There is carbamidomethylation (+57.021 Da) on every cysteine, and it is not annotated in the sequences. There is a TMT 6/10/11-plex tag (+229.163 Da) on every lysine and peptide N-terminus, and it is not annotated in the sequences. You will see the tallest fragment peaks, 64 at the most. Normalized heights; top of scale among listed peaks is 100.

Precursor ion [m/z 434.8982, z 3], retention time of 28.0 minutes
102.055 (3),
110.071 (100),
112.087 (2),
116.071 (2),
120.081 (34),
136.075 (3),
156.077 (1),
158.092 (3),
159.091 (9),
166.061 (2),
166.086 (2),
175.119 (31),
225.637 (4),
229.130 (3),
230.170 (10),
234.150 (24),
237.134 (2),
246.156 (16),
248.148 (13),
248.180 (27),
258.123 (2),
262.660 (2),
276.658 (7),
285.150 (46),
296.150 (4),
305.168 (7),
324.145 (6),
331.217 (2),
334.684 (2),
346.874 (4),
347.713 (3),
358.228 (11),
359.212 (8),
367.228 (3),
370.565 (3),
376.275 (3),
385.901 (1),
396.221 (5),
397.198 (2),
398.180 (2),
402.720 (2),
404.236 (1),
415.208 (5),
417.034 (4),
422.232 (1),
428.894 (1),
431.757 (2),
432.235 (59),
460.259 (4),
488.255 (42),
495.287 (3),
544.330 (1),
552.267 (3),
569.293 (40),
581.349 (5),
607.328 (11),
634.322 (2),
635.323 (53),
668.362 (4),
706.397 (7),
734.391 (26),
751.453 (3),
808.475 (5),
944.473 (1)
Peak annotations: 110.071 imm H | 432.235 y(3) | 635.323 b(3) | 285.150 y(4)²⁺ | 488.255 b(2) | 569.293 y(4) | 120.081 imm F | 175.119 y(1) | 734.391 b(4) | 246.156 y(2) | 607.328 a(3) | 230.170 intact tag | 159.091 imm W | 359.212 b(1) | 706.397 a(4) | 324.145 internal-HW | 415.208 y(3)-NH3 | 460.259 a(2) | 296.150 internal-HW-CO | 668.362 y(5) | 158.092 y(1)-NH3 | 102.055 imm E | 229.130 y(2)-NH3 | 552.267 y(4)-NH3 | 112.087 imm R-NH3 | 331.217 a(1) | 334.684 y(5)²⁺ | 258.123 internal-WA | 237.134 internal-VH | 944.473 y(7) | 428.894 precursor-H2O³⁺
Interpretation: EEFVHWAR
Posterior probability: 99%
Modified residues: only the fixed ones; Calculated mass: 1301.6720 Da; Precursor mass error: +0.6 ppm; Explained intensity: 77%; Neutral mass: 1301.673 Da

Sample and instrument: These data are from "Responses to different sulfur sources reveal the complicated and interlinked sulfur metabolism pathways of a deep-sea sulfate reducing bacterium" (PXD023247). Sample organism: Oceanidesulfovibrio marinus. Experimental condition: run type: fraction series; strain: CS1; material: cells. For digestion, trypsin was used. Acquisition details: instrument Q Exactive Plus, fragmentation HCD.